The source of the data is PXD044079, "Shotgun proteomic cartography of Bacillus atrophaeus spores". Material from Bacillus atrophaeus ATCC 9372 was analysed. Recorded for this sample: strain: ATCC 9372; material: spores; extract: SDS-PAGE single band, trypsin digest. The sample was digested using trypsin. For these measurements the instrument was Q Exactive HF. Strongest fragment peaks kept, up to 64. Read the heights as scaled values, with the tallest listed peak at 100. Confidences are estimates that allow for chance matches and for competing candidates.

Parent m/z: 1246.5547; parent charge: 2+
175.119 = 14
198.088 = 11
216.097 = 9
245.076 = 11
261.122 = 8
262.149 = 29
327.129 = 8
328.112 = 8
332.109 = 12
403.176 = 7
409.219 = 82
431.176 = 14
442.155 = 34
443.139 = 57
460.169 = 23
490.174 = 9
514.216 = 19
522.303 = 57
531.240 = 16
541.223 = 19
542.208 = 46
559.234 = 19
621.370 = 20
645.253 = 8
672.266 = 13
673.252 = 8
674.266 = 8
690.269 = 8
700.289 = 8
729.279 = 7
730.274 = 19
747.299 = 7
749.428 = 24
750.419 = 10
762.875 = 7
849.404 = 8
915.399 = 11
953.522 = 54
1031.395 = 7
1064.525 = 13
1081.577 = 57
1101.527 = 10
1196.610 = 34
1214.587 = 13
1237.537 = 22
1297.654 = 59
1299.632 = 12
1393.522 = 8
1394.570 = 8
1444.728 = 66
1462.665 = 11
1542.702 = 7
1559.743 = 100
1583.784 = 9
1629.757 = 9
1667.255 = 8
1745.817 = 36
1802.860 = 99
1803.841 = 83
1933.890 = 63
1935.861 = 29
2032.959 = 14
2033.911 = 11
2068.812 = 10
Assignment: QSEDVMGWDFTDQGFQVIFSR [probable]
Mods: none
Chemical formula: C111H158N28O36S
Calculated monoisotopic mass: 2491.1114 Da
Explained intensity: 77%
Backbone bonds with an ion: 17 of 20
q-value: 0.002
Precursor neutral mass: 2491.095 Da
Annotation:
- 1559.743: y13
- 1802.860: y15
- 409.219: y3
- 1444.728: y12
- 1933.890: y16
- 1297.654: y11
- 522.303: y4
- 443.139: b4-NH3
- 1081.577: y9
- 953.522: y8
- 542.208: b5-NH3
- 1745.817: y14
- 442.155: b4-H2O
- 1196.610: y10
- 262.149: y2
- 749.428: y6
- 460.169: b4
- 621.370: y5
- 730.274: b7-NH3
- 559.234: b5
- 541.223: b5-H2O
- 531.240: a5
- 175.119: y1
- 2032.959: y17
- 431.176: internal SEDV
- 672.266: b6-H2O
- 332.109: internal SED
- 198.088: b2-H2O
- 245.076: internal ED
- 490.174: internal MGWD
- 216.097: b2
- 690.269: b6
- 327.129: b3-H2O
- 673.252: b6-NH3
- 1393.522: b12-H2O
- 328.112: b3-NH3
- 1542.702: y13-NH3
- 729.279: b7-H2O
- 747.299: b7